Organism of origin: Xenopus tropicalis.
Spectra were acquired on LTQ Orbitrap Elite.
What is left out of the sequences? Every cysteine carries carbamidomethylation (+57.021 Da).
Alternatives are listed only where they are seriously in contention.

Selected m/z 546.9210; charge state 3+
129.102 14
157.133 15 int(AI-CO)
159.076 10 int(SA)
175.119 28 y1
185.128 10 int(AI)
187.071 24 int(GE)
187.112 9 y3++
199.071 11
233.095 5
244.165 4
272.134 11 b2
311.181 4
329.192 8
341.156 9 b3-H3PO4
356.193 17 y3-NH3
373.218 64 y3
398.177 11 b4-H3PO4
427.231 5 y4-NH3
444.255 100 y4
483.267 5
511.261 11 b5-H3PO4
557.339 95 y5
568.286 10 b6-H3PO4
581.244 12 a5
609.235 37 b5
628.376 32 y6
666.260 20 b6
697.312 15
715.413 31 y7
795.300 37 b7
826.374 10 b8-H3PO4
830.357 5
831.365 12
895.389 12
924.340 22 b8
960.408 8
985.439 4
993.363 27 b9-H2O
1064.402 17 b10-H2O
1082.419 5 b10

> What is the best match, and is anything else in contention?
RDS(ph)GIGEESAIAPTR
ID confidence: secure

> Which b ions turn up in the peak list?
b2, b5, b6, b7, b8 and b10.

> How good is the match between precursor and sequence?
Calculation gives m/z 546.9210, hence an error of +0.1 ppm.

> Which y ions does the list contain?
y1, y3, y4, y5, y6 and y7.

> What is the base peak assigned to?
Assignment for m/z 444.255: y4, i.e. the last 4 residues (APTR), charge 1+.